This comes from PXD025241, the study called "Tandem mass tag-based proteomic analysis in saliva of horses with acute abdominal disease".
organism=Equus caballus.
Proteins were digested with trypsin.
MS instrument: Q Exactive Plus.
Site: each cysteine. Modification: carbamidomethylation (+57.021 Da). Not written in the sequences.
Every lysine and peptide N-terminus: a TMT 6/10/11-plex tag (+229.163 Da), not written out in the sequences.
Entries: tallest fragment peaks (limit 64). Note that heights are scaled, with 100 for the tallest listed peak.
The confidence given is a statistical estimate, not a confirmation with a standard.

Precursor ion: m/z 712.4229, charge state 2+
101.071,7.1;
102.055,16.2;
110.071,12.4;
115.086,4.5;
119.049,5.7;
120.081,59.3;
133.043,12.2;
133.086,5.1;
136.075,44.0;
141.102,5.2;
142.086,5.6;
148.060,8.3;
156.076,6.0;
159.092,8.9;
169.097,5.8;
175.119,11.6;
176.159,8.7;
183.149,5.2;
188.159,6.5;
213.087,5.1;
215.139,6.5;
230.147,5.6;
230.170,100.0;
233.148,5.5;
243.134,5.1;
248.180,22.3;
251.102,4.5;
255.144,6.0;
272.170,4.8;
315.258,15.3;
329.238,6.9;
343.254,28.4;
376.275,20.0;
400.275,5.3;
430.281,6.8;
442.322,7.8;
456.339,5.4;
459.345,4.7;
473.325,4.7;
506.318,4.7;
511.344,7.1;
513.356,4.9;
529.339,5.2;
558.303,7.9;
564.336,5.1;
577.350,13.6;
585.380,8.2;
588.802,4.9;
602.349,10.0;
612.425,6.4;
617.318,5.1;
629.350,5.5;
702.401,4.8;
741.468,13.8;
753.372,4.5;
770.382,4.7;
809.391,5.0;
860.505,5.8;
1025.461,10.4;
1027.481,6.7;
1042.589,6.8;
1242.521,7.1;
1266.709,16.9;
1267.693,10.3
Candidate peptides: unknown
Precursor neutral mass: 1422.831 Da